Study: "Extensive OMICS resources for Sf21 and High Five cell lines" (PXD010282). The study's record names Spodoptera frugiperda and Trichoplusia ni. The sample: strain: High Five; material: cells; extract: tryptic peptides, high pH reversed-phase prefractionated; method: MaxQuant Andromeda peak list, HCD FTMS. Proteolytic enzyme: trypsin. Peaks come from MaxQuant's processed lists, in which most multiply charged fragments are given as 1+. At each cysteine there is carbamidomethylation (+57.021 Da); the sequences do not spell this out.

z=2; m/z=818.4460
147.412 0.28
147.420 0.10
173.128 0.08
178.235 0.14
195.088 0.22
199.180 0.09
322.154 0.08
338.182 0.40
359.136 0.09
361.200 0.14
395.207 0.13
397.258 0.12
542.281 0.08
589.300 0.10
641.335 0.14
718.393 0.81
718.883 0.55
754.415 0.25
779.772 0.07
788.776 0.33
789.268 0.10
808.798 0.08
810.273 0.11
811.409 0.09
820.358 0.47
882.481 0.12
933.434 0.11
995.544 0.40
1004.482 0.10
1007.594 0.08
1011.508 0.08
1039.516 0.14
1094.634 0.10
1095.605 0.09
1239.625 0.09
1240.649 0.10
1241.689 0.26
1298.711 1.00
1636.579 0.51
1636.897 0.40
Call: TVHGFVLQEVEHIK, very strong, 99%
Elemental formula: C75H118N20O21
Calculated mass: 1634.8780 Da
Intensity explained: 50%
Backbone bonds with an ion: 9 of 13
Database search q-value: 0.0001
Measured neutral mass: 1634.877 Da
Labelled peaks: 397.26 -> y3; 995.54 -> y8; 1094.63 -> y9; 1241.69 -> y10; 1298.71 -> y11; 718.39 -> y12++; 338.18 -> b3; 395.21 -> b4; 542.28 -> b5; 641.34 -> b6; 754.42 -> b7; 882.48 -> b8; 1011.51 -> b9; 1239.63 -> b11; 173.13 -> a2; 195.09 -> int. HG